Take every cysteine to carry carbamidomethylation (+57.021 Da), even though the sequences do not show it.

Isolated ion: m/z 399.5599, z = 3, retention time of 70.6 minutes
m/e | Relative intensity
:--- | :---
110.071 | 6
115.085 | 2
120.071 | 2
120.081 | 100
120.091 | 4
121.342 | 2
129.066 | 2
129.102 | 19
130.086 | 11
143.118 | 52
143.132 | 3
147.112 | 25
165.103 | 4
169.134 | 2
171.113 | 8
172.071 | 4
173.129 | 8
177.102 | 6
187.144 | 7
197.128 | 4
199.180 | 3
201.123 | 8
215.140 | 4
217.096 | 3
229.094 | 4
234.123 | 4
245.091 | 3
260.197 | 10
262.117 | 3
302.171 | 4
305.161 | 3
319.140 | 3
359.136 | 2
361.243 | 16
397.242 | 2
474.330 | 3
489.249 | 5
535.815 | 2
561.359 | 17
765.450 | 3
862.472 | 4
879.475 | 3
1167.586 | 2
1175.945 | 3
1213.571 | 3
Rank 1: GIFNGFSITLK
Conf.: confident, 99%
Other possibilities: n/a
Elemental formula: C57H89N13O15
Calculated monoisotopic mass: 1195.6601 Da
Mass error: -1.9 ppm
Explained intensity: 83%
Protein: Solute carrier family 25 member 3 (Slc25a3, Q8VEM8)
Position in protein: 97-107
Organism: Mus musculus
Measured neutral mass: 1195.658 Da
Interpreted peaks: 120.081 (immonium F); 129.102 (y1-H2O); 130.086 (y1-NH3); 143.118 (a2); 147.112 (y1); 171.113 (b2); 172.071 (internal NG); 173.129 (internal SI-CO); 187.144 (internal IT-CO); 197.128 (internal IT-H2O); 201.123 (internal SI); 215.140 (internal IT); 234.123 (internal FN-CO); 260.197 (y2); 262.117 (internal FN); 302.171 (internal SIT); 319.140 (internal FNG); 361.243 (y3); 474.330 (y4); 489.249 (b5); 561.359 (y5); 765.450 (y7); 862.472 (y8-NH3)

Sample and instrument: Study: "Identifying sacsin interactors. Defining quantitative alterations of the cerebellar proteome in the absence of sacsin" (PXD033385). Organisms in this study: Homo sapiens and Mus musculus. Experimental condition: strain: C57BL/6; material: cerebellum; genotype: wild type; extract: whole tissue lysate (8 M urea); method: Orbitrap Exploris 480. Digested with trypsin. The peptide ions were fragmented by HCD.